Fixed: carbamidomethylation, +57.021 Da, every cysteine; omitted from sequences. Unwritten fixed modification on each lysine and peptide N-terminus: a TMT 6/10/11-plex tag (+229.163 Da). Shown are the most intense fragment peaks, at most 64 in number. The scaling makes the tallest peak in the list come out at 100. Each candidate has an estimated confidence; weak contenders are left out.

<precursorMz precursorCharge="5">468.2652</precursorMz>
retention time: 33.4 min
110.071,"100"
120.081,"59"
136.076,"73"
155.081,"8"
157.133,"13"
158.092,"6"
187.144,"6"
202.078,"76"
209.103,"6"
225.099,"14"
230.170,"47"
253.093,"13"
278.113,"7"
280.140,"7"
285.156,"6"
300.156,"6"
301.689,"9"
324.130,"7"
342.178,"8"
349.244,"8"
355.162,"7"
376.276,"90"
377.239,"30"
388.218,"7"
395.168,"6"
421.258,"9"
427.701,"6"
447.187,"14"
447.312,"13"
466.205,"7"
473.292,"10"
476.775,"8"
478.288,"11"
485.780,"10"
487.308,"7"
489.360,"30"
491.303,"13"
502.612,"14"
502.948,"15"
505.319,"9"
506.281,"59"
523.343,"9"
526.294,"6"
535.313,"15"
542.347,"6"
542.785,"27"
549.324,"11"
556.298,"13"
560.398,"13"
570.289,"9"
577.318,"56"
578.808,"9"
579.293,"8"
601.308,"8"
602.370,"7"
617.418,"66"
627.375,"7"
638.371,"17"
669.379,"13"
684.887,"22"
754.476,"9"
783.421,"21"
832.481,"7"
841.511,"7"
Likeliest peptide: FEALAAHDAIVESHGALK
Confidence in the match: 0.99
Elemental formula: C100[13C]8H171N25[15N]2O30 | Precursor mass error: +0.1 ppm | Cleavages seen: 15 of 17 | Measured neutral mass: 2336.290 Da
Assigned peaks: 110.071 immonium H, 120.081 immonium F, 209.103 internal AH, 225.099 internal SH, 230.170 intact tag, 253.093 internal HD, 280.140 internal AAH, 300.156 internal DAI, 324.130 internal AHD, 349.244 a1, 376.276 y1, 377.239 b1, 395.168 internal AAHD, 421.258 y6 2+, 476.775 y7-H2O 2+, 478.288 a2, 485.780 y7 2+, 489.360 y2, 502.612 y12 3+, 502.948 y12 3+ 13C, 506.281 b2, 526.294 y13 3+, 535.313 y8 2+, 542.785 b8 2+, 549.324 a3, 560.398 y3, 577.318 b3, 617.418 y4, 627.375 y10 2+, 684.887 y11 2+, 754.476 y5, 832.481 b6, 841.511 y6

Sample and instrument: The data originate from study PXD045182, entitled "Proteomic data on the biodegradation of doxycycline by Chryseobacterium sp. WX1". The specimen is from Chryseobacterium sp. P567. The peptides come from proteins digested with trypsin. The spectra come from Orbitrap Exploris 480, and fragmentation was by HCD.